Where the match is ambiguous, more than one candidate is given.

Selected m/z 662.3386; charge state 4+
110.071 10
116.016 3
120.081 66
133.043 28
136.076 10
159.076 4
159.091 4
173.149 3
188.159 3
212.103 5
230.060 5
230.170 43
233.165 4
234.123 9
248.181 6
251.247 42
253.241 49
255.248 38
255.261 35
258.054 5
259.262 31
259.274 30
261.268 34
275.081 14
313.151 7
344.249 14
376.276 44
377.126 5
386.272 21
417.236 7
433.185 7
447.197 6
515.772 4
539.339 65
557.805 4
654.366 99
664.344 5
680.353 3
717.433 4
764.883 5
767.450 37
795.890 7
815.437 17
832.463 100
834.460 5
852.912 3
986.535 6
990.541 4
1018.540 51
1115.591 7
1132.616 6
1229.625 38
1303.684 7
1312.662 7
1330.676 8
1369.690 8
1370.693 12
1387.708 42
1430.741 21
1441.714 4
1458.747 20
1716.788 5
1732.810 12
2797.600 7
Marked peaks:
110.071	imm(H)
120.081	imm(F)
133.043	imm(C(cam))
136.076	imm(Y)
159.076	internal TG
159.091	imm(W)
212.103	internal PN
230.170	whole tag
275.081	internal C[Carbamidomethyl]N
313.151	internal PNT
376.276	y1
386.272	b1
447.197	internal PPHD
539.339	y2
654.366	y3
717.433	b4
767.450	y4
815.437	b5-NH3
832.463	b5
990.541	a6
1018.540	b6
1115.591	b7
1229.625	b8
1312.662	b9-H2O
1330.676	b9
1369.690	b10-H2O
1370.693	b10-NH3
1387.708	b10
1430.741	a11
1441.714	b11-NH3
1458.747	b11
1732.810	b13
Top candidate: [TMT6plex]-RPPHDWPNTGAC[Carbamidomethyl]NFIDYK[TMT6plex], 99%
PTMs: a TMT 6/10/11-plex tag on the N-terminus, carbamidomethylation on C12 and a TMT 6/10/11-plex tag on K18
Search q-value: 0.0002
Protein's organism: Mytilus galloprovincialis
Measured neutral mass: 2645.325 Da
Stretches of unproven order: P2-H4, C12-N13

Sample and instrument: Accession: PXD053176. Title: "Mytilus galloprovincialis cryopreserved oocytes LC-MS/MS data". In terms of species, the sample is from Mytilus galloprovincialis. The study tests how two cryoprotectants, dimethyl sulfoxide and ethylene glycol, affect Mediterranean mussel oocytes, either alone with flash freezing or followed by monitored slow freezing, against seawater controls. Oocytes from four females were split into five treatments. The 20 samples were TMT-labelled and pooled, so each run holds a mix of conditions. Sample conditions: material: oocytes; multiplexed conditions: seawater control, DMSO 1.5 M, ethylene glycol 1.5 M, each cryoprotectant with flash freezing or monitored slow freezing; fraction: 6. Proteolysis was carried out with trypsin. The instrument used was LTQ Orbitrap Elite.